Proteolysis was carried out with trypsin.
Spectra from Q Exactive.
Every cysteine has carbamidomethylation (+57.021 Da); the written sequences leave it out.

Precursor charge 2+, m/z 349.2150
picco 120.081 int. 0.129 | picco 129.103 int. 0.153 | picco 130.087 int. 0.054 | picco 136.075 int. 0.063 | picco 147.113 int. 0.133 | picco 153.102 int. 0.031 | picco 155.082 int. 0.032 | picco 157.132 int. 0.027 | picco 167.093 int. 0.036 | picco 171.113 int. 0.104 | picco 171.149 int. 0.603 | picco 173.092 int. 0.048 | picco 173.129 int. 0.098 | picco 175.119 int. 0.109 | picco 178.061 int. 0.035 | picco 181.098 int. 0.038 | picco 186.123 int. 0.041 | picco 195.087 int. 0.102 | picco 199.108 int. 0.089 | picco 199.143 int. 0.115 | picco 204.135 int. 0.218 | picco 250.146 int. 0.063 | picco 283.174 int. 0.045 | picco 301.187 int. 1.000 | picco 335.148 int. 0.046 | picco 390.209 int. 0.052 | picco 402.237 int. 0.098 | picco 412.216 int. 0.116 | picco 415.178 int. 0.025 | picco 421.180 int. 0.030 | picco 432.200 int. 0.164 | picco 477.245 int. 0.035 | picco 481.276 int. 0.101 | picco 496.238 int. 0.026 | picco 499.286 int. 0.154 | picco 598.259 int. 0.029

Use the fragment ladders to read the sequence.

Converting the precursor at m/z 349.2150 (2+) to neutral mass gives 696.415 Da.

y ladder as read from the C-terminus, with water plus a proton (19.018) as the base:
y1 147.113: +128.095 = K
y2 204.135: +57.022 = G
y3 301.187: +97.052 = P
y4 402.237: +101.050 = T
y5 499.286: +97.049 = P
Step from the final y ion to the whole peptide (MH+): 198.14 = a gap consistent with V + V

Together the steps give [198.14 Da]PTPGK, with each open stretch written as its mass.

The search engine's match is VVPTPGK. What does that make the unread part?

198.14 Da is VV, whose residues add up to 198.137.
The peptide's calculated mass is 696.417 Da.

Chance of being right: 0.99
Peak assignments: 301.187 y3, 171.149 a2, 204.135 y2, 499.286 y5, 129.103 y1-H2O, 147.113 y1, 199.143 b2, 171.113 PT-CO internal, 481.276 y5-H2O, 402.237 y4, 199.108 PT internal, 250.146 y5++, 130.087 y1-NH3, 186.123 y2-H2O, 181.098 PT-H2O internal, 155.082 PG internal